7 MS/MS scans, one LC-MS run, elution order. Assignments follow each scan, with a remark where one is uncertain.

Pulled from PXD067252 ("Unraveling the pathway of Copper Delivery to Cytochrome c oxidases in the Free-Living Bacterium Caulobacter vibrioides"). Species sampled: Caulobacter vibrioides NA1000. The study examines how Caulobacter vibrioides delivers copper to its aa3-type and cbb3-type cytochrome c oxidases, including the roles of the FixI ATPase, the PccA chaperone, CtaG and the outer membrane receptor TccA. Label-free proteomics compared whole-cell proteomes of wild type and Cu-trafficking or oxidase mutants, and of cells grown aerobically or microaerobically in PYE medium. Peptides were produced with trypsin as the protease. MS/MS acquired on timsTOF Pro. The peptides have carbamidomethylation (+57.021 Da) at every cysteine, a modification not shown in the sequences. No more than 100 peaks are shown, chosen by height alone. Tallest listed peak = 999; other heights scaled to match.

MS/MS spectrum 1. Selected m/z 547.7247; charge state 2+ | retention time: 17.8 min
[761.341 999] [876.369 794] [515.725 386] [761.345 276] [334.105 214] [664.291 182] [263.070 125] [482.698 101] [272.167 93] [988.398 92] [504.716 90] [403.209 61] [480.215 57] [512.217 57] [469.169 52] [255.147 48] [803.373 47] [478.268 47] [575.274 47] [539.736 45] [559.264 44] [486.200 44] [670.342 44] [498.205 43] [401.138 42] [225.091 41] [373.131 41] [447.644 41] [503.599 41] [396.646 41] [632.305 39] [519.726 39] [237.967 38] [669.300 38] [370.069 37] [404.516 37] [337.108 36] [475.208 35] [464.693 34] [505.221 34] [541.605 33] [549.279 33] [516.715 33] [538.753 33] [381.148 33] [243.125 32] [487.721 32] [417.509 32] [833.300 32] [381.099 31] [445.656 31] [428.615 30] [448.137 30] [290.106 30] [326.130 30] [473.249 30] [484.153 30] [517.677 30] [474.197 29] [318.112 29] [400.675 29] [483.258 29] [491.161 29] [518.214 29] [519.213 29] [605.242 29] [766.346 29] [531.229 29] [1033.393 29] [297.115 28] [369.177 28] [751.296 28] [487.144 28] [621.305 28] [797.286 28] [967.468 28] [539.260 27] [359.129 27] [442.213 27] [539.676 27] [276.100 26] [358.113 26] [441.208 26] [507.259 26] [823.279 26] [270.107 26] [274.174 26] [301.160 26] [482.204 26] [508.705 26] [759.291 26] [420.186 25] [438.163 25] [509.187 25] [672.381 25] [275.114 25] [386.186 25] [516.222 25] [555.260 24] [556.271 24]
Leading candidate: AM[+15.9949]DPCTMPR
Conf.: 0.99
Calculated monoisotopic mass: 1093.4355 Da | Bonds covered: 6 of 8 | Protein: Xaa-pro aminopeptidase (CCNA_01593, A0A0H3C8H0)
Fragment assignments:
y2-NH3+ 255.147
b3-CH4SO+ 270.107
y2+ 272.167
b3+ 334.105
y3-NH3+ 386.186
y3+ 403.209
y8++ 512.217
precursor-CH4SO++ 515.725
precursor-CH4SO++ iso1 516.222
y5+ 664.291
y6+ 761.345
b7+ 823.279
y7+ 876.369

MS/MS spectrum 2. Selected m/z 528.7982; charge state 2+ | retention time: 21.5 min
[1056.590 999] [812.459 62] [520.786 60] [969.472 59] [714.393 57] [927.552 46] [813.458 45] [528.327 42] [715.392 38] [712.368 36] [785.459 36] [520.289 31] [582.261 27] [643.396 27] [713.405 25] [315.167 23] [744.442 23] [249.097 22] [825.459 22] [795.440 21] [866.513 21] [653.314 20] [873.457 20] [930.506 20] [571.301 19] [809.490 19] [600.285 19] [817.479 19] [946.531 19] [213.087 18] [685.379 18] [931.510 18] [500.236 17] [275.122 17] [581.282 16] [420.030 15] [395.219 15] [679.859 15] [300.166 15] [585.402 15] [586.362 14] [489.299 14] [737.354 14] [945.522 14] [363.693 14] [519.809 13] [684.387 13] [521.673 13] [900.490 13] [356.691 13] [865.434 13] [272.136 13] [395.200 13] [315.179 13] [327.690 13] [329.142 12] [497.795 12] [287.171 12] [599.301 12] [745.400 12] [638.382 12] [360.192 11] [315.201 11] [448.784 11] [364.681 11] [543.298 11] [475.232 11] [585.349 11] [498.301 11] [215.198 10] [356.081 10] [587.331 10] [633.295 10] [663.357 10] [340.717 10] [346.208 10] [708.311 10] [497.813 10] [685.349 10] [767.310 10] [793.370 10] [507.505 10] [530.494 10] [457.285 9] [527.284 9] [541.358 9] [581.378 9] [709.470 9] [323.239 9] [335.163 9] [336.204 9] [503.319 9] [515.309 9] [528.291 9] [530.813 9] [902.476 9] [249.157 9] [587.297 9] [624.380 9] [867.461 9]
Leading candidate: RDAAANLIGR
Conf.: 0.90
Calculated monoisotopic mass: 1055.5836 Da | Bonds covered: 6 of 9 | Protein: N-carbamoyl-L-amino acid hydrolase (CCNA_02686, A0A0H3CAG9)
Fragment assignments:
b2+ 272.136
a3+ 315.179
b7++ 356.691
precursor-NH3++ 520.289
b6-H2O+ 581.282
b6-NH3+ 582.261
b6+ 599.301
y6+ 643.396
b7+ 712.368
y8+ 785.459
b8+ 825.459
y9+ 900.490
precursor+ 1056.590

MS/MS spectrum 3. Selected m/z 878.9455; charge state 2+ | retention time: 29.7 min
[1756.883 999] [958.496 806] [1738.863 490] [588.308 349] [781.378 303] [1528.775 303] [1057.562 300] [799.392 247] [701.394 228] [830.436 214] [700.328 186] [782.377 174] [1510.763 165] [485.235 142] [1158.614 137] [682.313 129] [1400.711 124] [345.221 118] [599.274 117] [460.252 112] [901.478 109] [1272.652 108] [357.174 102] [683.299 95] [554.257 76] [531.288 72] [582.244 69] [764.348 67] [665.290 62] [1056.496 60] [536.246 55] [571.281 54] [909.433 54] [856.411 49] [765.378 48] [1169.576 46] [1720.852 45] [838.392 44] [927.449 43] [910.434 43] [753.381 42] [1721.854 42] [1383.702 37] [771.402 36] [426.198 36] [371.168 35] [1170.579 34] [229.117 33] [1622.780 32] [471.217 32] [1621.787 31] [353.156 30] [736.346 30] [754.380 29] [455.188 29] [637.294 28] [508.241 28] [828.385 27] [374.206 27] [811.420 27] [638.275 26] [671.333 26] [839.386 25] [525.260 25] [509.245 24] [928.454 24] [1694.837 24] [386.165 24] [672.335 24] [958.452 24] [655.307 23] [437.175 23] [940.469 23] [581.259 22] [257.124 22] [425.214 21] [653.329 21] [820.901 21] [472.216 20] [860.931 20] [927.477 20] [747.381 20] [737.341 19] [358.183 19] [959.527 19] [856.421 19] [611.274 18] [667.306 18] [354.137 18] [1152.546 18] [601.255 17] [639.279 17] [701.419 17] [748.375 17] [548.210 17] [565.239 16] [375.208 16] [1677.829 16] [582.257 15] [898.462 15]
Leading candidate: VEQQNTVGAELGADAVR
Conf.: 0.99
Calculated monoisotopic mass: 1755.8751 Da | Bonds covered: 13 of 16 | Protein: Protein translocase subunit SecD (secD, A0A0H3C9Q4)
Fragment assignments:
b2+ 229.117
int(QQ) 257.124
y3+ 345.221
b3+ 357.174
int(QQN) 371.168
int(EQQ) 386.165
y4+ 460.252
int(QQNT) 472.216
b4+ 485.235
y5+ 531.288
y6-NH3+ 571.281
b5-H2O+ 581.259
b5-NH3+ 582.244
y6+ 588.308
b5+ 599.274
a6+ 672.335
b6-H2O+ 682.313
b6-NH3+ 683.299
b6+ 700.328
y7+ 701.394
a7+ 771.402
b7-H2O+ 781.378
b7-H2O+ iso1 782.377
b7+ 799.392
y16-NH3++ 820.901
y8+ 830.436
b8+ 856.421
y9+ 901.478
b9-H2O+ 909.433
b9-H2O+ iso1 910.434
b9+ 927.449
b9+ iso1 928.454
y10+ 958.496
b10+ 1056.496
y11+ 1057.562
b11-NH3+ 1152.546
y12+ 1158.614
b11+ 1169.576
b11+ iso1 1170.579
y13+ 1272.652
y14-NH3+ 1383.702
y14+ 1400.711
y15-H2O+ 1510.763
y15+ 1528.775
precursor+ 1756.883

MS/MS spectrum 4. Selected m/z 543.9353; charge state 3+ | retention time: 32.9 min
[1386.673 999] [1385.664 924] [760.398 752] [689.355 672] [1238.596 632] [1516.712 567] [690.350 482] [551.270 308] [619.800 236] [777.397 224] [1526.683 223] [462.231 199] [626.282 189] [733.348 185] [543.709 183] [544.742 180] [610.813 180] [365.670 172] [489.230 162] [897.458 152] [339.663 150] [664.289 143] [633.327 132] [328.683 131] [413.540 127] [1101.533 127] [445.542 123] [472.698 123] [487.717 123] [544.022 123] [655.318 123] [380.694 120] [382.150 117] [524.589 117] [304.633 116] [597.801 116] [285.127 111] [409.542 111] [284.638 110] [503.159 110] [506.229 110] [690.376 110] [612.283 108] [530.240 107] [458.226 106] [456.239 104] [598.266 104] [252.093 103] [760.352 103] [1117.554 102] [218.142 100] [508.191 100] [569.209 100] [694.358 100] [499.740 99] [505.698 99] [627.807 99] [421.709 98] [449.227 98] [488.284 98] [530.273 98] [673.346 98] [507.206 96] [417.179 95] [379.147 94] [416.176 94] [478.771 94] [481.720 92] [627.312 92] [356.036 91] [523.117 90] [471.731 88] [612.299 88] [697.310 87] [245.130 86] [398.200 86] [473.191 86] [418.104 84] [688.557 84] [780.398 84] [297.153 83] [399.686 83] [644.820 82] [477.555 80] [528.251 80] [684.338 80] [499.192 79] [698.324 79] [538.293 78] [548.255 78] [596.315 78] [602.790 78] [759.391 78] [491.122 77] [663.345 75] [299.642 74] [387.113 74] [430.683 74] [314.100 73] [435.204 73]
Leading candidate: LMFHGFHAGGLSAER
Conf.: 0.99
Calculated monoisotopic mass: 1628.7882 Da | Bonds covered: 10 of 14 | Protein: Carbon-nitrogen hydrolase (CCNA_03058, A0A0H3CAM9)
Fragment assignments:
b2+ 245.130
b5-H2O++ 284.638
y8++ 380.694
y12+++ 413.540
int(MFH) 416.176
y9++ 449.227
y4+ 462.231
int(MFHG) 473.191
b9++ 499.740
b10++ 528.251
y11++ 551.270
y12++ 619.800
y13-H2O++ 684.338
y7+ 689.355
b6+ 733.348
y8+ 760.398
y9+ 897.458
y11+ 1101.533
y12+ 1238.596
y13+ 1385.664
y13+ iso1 1386.673
y14+ 1516.712

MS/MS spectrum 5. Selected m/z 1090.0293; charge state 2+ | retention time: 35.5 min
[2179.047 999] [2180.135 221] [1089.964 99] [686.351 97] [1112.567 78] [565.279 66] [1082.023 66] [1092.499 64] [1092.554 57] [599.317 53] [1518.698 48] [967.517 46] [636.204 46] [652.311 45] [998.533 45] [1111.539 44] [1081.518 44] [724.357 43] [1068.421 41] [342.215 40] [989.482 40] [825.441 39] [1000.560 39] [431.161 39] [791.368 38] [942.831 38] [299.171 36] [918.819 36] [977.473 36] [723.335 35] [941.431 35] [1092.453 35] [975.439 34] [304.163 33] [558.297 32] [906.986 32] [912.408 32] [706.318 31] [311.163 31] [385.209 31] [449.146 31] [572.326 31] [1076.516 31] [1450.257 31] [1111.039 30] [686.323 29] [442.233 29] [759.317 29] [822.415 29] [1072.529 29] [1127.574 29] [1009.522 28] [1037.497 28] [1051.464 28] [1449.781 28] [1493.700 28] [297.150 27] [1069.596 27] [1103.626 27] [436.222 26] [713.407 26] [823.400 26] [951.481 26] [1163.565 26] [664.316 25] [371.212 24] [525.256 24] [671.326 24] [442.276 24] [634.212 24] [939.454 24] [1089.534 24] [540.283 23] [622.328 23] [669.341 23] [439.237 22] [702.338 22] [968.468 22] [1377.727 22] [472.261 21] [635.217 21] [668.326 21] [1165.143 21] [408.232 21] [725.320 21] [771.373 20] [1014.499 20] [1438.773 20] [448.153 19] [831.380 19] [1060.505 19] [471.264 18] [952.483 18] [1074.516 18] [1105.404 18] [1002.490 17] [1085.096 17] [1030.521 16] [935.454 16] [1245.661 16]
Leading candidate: GAVAATQSPAM[+15.9949]DIQVASNFER
Conf.: 0.90
Calculated monoisotopic mass: 2178.0375 Da | Bonds covered: 9 of 20 | Protein: Threonine synthase (CCNA_03510, A0A0H3CCG0)
Fragment assignments:
b4+ 299.171
y2+ 304.163
b6+ 471.264
y4+ 565.279
b7+ 599.317
y5+ 652.311
b8-H2O+ 668.326
b8+ 686.351
y6-NH3+ 706.318
y6+ 723.335
y7+ 822.415
precursor-NH3++ 1081.518
precursor-NH3++ iso1 1082.023
y13+ 1493.700
precursor+ 2179.047

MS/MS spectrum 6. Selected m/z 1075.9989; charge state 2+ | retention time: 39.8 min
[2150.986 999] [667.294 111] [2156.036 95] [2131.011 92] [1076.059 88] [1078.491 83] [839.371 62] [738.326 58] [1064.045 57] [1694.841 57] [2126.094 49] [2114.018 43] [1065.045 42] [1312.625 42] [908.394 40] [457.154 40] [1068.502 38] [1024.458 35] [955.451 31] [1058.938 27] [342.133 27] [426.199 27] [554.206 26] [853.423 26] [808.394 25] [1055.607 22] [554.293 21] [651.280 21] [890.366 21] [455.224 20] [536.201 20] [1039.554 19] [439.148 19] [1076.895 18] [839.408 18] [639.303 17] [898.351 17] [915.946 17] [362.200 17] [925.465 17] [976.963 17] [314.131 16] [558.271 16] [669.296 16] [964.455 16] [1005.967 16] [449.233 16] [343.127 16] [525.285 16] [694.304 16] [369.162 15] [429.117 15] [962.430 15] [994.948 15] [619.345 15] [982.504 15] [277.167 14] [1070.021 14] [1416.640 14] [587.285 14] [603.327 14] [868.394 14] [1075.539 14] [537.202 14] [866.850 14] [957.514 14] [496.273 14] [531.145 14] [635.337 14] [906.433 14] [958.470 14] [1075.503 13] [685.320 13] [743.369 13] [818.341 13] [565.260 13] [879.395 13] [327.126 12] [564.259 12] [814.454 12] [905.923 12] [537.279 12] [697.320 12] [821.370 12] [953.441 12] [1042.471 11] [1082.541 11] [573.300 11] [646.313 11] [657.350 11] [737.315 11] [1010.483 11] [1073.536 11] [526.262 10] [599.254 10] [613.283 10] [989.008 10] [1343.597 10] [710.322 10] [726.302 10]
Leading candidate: DPEDPIATGQATFMLDSSAGK
Conf.: 0.99
Calculated monoisotopic mass: 2149.9838 Da | Bonds covered: 12 of 20 | Protein: PaaI-family thioesterase (CCNA_03760, A0A0H3CE86)
Fragment assignments:
a3+ 314.131
b3+ 342.133
y4+ 362.200
b4-H2O+ 439.148
y5+ 449.233
b4+ 457.154
b5-H2O+ 536.201
b5-H2O+ iso1 537.202
b5+ 554.206
y6+ 564.259
b6+ 667.294
b7+ 738.326
y8+ 808.394
b8-H2O+ 821.370
b8+ 839.371
y17-NH3++ 839.408
y9+ 955.451
b10+ 1024.458
y13+ 1312.625
b13+ 1343.597
y17+ 1694.841
precursor+ 2150.986

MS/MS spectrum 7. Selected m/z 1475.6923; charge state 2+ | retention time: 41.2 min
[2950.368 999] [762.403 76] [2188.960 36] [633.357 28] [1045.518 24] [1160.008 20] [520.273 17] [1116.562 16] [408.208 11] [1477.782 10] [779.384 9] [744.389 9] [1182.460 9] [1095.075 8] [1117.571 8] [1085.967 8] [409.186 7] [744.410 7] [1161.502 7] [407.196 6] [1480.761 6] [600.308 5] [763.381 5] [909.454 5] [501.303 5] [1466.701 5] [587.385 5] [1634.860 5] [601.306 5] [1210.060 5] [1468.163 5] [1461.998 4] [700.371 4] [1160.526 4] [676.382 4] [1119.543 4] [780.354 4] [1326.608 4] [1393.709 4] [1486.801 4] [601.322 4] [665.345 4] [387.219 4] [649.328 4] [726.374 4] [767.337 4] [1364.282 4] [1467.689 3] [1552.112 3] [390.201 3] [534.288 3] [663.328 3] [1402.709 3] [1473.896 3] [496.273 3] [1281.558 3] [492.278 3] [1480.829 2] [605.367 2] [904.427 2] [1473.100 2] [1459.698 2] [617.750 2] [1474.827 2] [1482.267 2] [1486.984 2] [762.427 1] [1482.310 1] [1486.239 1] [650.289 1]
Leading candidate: VLSSFVEPGEAPGQGTIVCDEEEIMEK
Conf.: 0.60
Fragment assignments:
b4+ 387.219
y3+ 407.196
y4+ 520.273
b5+ 534.288
a6+ 605.367
b6+ 633.357
y5+ 649.328
b7-H2O+ 744.389
b7+ 762.403
b10+ 1045.518
y20-H2O++ 1085.967
b11+ 1116.562
b11+ iso1 1117.571
y9+ 1182.460
precursor-H2O++ 1466.701
y20+ 2188.960
precursor+ 2950.368